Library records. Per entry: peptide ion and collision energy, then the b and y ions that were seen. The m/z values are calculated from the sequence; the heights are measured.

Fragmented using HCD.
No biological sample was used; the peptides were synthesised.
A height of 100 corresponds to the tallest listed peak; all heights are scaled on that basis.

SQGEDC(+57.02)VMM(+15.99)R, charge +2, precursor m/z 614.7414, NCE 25
[
1013.385 -- 100 [y8]
216.098 -- 56 [b2]
827.321 -- 21 [y6]
453.195 -- 20 [y3]
712.294 -- 16 [y5]
956.363 -- 11 [y7]
273.119 -- 11 [b3]
175.119 -- 10 [y1]
402.162 -- 10 [b4]
322.154 -- 9 [y2]
517.189 -- 8 [b5]
]

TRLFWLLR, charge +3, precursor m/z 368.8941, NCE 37
[
175.119 -- 100 [y1]
401.287 -- 94 [y3]
288.203 -- 87 [y2]
258.156 -- 83 [b2]
371.240 -- 43 [b3]
518.309 -- 40 [b4]
587.366 -- 22 [y4]
704.388 -- 6 [b5]
201.147 -- 2 [y3^2]
352.698 -- 1 [b5^2]
]

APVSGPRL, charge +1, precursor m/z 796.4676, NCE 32
[
665.373 -- 100 [b7]
442.277 -- 40 [y4]
385.256 -- 37 [y3]
169.097 -- 31 [b2]
268.166 -- 30 [b3]
412.219 -- 26 [b5]
529.309 -- 24 [y5]
]

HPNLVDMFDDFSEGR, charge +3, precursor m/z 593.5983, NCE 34
[
825.337 -- 100 [y7]
448.215 -- 91 [y4]
676.341 -- 72 [b6]
595.283 -- 70 [y5]
807.382 -- 65 [b7]
710.310 -- 56 [y6]
175.119 -- 37 [y1]
235.119 -- 33 [b2]
232.140 -- 32 [y2]
972.406 -- 29 [y8]
462.246 -- 23 [b4]
561.314 -- 22 [b5]
1184.504 -- 12 [b10]
361.183 -- 12 [y3]
298.145 -- 11 [y5^2]
349.162 -- 4 [b3]
]

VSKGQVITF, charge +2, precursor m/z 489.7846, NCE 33
[
267.134 -- 100 [y2]
166.086 -- 85 [y1]
599.351 -- 56 [b6]
712.435 -- 26 [b7]
500.283 -- 25 [b5]
407.245 -- 8 [b8^2]
879.493 -- 7 [y8]
813.483 -- 7 [b8]
792.461 -- 4 [y7]
187.108 -- 4 [b2]
300.179 -- 3 [b6^2]
315.203 -- 3 [b3]
380.218 -- 2 [y3]
372.224 -- 1 [b4]
]

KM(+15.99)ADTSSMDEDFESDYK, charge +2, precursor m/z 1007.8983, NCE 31
[
310.176 -- 100 [y2]
512.235 -- 52 [y4]
788.346 -- 45 [y6]
462.202 -- 34 [b4]
641.278 -- 32 [y5]
903.373 -- 20 [y7]
147.113 -- 18 [y1]
1032.416 -- 17 [y8]
1278.483 -- 17 [y10]
1452.547 -- 15 [y12]
983.381 -- 15 [b9]
1365.515 -- 15 [y11]
1227.450 -- 12 [b11]
425.203 -- 11 [y3]
]

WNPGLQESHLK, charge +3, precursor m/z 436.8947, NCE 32
[
504.777 -- 100 [y9^2]
613.330 -- 48 [y5]
911.495 -- 42 [y8]
484.288 -- 35 [y4]
741.389 -- 34 [y6]
301.130 -- 27 [b2]
147.113 -- 27 [y1]
260.197 -- 25 [y2]
397.256 -- 17 [y3]
854.473 -- 15 [y7]
455.204 -- 8 [b4]
456.251 -- 6 [y8^2]
568.288 -- 5 [b5]
242.648 -- 5 [y4^2]
427.740 -- 5 [y7^2]
371.198 -- 4 [y6^2]
561.799 -- 3 [y10^2]
199.132 -- 1 [y3^2]
398.182 -- 1 [b3]
1008.547 -- 1 [y9]
]

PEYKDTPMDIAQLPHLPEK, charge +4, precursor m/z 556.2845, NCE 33
[
720.404 -- 100 [y6]
373.208 -- 80 [y3]
539.232 -- 59 [b9^2]
227.103 -- 48 [b2]
360.706 -- 45 [y6^2]
516.795 -- 43 [y9^2]
147.113 -- 43 [y1]
496.934 -- 37 [y13^3]
486.292 -- 31 [y4]
630.851 -- 28 [y11^2]
595.774 -- 24 [b10^2]
623.351 -- 22 [y5]
734.336 -- 21 [b6]
833.488 -- 20 [y7]
696.371 -- 20 [y12^2]
416.198 -- 18 [b7^2]
573.338 -- 16 [y10^2]
744.898 -- 14 [y13^2]
367.671 -- 14 [b6^2]
1032.584 -- 14 [y9]
633.288 -- 13 [b5]
1077.456 -- 13 [b9]
187.108 -- 12 [y3^2]
518.261 -- 11 [b4]
312.179 -- 11 [y5^2]
666.012 -- 10 [y17^3]
390.166 -- 10 [b3]
631.292 -- 10 [b11^2]
695.321 -- 9 [b12^2]
961.547 -- 8 [y8]
481.718 -- 8 [b8^2]
417.248 -- 7 [y7^2]
276.155 -- 7 [y2]
579.615 -- 7 [b15^3]
617.310 -- 6 [b16^3]
317.148 -- 6 [b5^2]
611.657 -- 5 [y16^3]
692.675 -- 5 [b18^3]
530.617 -- 4 [y14^3]
]

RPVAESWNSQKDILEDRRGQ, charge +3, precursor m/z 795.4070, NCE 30
[
493.773 -- 100 [y8^2]
258.654 -- 81 [y4^2]
1114.556 -- 29 [y19^2]
516.300 -- 27 [y4]
1398.676 -- 22 [b12]
699.842 -- 20 [b12^2]
316.167 -- 20 [y5^2]
916.456 -- 13 [y15^2]
934.961 -- 13 [b16^2]
147.076 -- 10 [y1]
551.286 -- 8 [y9^2]
826.421 -- 8 [b7]
553.309 -- 8 [b5]
1155.554 -- 7 [b10]
640.341 -- 6 [b6]
1016.496 -- 6 [y17^2]
360.199 -- 6 [y3]
940.464 -- 6 [b8]
1027.496 -- 6 [b9]
756.384 -- 5 [b13^2]
615.333 -- 5 [y10^2]
1868.914 -- 4 [b16]
437.230 -- 4 [y7^2]
1066.030 -- 4 [y18^2]
631.327 -- 4 [y5]
1013.011 -- 3 [b17^2]
722.879 -- 3 [y12^2]
779.900 -- 3 [y13^2]
986.538 -- 3 [y8]
760.370 -- 3 [y6]
424.267 -- 3 [b4]
470.735 -- 2 [b8^2]
254.161 -- 2 [b2]
873.454 -- 2 [y7]
642.328 -- 2 [b11^2]
679.363 -- 2 [y11^2]
]

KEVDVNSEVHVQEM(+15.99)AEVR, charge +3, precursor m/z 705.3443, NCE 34
[
175.119 -- 100 [y1]
274.187 -- 38 [y2]
878.404 -- 34 [y7]
977.472 -- 23 [y8]
879.410 -- 22 [y15^2]
472.240 -- 19 [b4]
1000.495 -- 19 [b9]
557.769 -- 18 [y9^2]
258.145 -- 18 [b2]
901.426 -- 18 [b8]
569.280 -- 17 [b10^2]
993.465 -- 15 [y17^2]
1114.531 -- 15 [y9]
821.896 -- 13 [y14^2]
928.944 -- 13 [y16^2]
750.345 -- 12 [y6]
772.362 -- 12 [y13^2]
772.384 -- 12 [b7]
357.213 -- 9 [b3]
474.267 -- 8 [y4]
]

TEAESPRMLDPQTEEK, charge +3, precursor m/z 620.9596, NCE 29
[
815.891 -- 100 [y14^2]
203.103 -- 39 [y3^2]
731.357 -- 30 [y6]
231.098 -- 29 [b2]
780.372 -- 17 [y13^2]
715.851 -- 17 [y12^2]
880.412 -- 10 [y15^2]
672.335 -- 9 [y11^2]
147.113 -- 5 [y1]
302.135 -- 5 [b3]
506.246 -- 4 [y4]
276.155 -- 4 [y2]
366.182 -- 4 [y6^2]
771.363 -- 3 [b7]
1355.626 -- 3 [b12]
846.384 -- 2 [y7]
1130.515 -- 1 [b10]
678.317 -- 1 [b12^2]
634.304 -- 1 [y5]
405.198 -- 1 [y3]
]

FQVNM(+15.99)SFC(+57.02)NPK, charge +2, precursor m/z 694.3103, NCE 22
[
276.134 -- 100 [b2]
1112.486 -- 90 [y9]
1013.418 -- 70 [y8]
375.203 -- 30 [b3]
752.340 -- 22 [y6]
556.747 -- 22 [y9^2]
244.166 -- 20 [y2]
620.776 -- 16 [y10^2]
899.375 -- 15 [y7]
665.308 -- 10 [y5]
358.208 -- 10 [y3]
518.239 -- 10 [y4]
636.281 -- 9 [b5]
1144.455 -- 8 [b9]
489.246 -- 6 [b4]
507.213 -- 5 [y8^2]
1030.412 -- 3 [b8]
870.381 -- 3 [b7]
723.313 -- 2 [b6]
]

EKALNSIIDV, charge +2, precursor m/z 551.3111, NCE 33
[
118.086 -- 100 [y1]
233.113 -- 85 [y2]
643.341 -- 37 [b6]
756.425 -- 31 [b7]
984.536 -- 23 [b9]
258.145 -- 8 [b2]
869.509 -- 7 [b8]
442.266 -- 7 [b4]
329.182 -- 6 [b3]
346.197 -- 5 [y3]
]

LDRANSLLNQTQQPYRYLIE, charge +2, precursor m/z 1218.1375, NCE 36
[
1104.082 -- 100 [y18^2]
1209.626 -- 83 [y9]
953.509 -- 53 [y7]
1482.766 -- 37 [b13]
385.219 -- 28 [b3]
949.995 -- 24 [b16^2]
1552.775 -- 24 [y12]
883.500 -- 22 [b8]
1310.674 -- 22 [y10]
1088.069 -- 21 [b18^2]
1144.611 -- 21 [b19^2]
997.543 -- 19 [b9]
770.416 -- 17 [b7]
693.393 -- 17 [y5]
570.299 -- 17 [b5]
1354.707 -- 17 [b12]
1125.601 -- 16 [b10]
1665.859 -- 15 [y13]
1081.568 -- 14 [y8]
261.145 -- 13 [y2]
1226.649 -- 13 [b11]
1031.527 -- 12 [b17^2]
1438.733 -- 11 [y11]
229.118 -- 9 [b2]
657.331 -- 9 [b6]
1865.976 -- 8 [y15]
1778.944 -- 7 [y14]
148.060 -- 5 [y1]
1742.882 -- 5 [b15]
677.857 -- 4 [b12^2]
1161.595 -- 4 [y19^2]
]